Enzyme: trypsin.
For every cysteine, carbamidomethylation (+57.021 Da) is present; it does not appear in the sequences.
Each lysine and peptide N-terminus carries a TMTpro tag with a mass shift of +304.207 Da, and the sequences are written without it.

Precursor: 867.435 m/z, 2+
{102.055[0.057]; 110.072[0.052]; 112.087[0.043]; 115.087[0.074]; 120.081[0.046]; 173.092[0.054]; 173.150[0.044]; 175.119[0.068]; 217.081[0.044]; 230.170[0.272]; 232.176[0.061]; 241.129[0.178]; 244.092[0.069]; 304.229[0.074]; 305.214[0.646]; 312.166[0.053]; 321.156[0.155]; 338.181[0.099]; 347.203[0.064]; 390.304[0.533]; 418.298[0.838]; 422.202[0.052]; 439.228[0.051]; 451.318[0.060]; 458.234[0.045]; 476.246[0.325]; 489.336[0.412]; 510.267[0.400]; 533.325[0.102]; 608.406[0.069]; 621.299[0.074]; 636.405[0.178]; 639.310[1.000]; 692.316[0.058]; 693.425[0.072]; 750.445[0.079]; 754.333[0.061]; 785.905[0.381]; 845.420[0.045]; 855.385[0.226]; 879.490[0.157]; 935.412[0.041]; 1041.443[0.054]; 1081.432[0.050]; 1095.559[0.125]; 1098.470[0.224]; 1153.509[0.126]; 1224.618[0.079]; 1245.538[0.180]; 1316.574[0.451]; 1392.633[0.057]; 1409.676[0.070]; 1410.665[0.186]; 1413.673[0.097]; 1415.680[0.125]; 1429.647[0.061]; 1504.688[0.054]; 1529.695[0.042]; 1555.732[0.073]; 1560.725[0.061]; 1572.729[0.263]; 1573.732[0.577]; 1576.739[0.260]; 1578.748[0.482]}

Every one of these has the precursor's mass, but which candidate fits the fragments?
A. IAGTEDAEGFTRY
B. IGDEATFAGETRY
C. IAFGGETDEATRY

Choose C, IAFGGETDEATRY.

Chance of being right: 99%
Peak assignments: 102.055 is E immonium, 112.087 is R-NH3 immonium, 120.081 is F immonium, 173.092 is AT internal, 217.081 is TD internal, 244.092 is GGE internal, 305.214 is intact tag, 321.156 is y2-NH3, 338.181 is y2, 390.304 is a1, 418.298 is b1, 422.202 is y3-NH3, 439.228 is y3, 458.234 is EATR internal, 489.336 is b2, 510.267 is y4, 608.406 is a3, 621.299 is y5-H2O, 636.405 is b3, 639.310 is y5, 693.425 is b4, 750.445 is b5, 754.333 is y6, 855.385 is y7, 879.490 is b6, 1041.443 is y9, 1095.559 is b8, 1098.470 is y10, 1224.618 is b9, 1245.538 is y11, 1316.574 is y12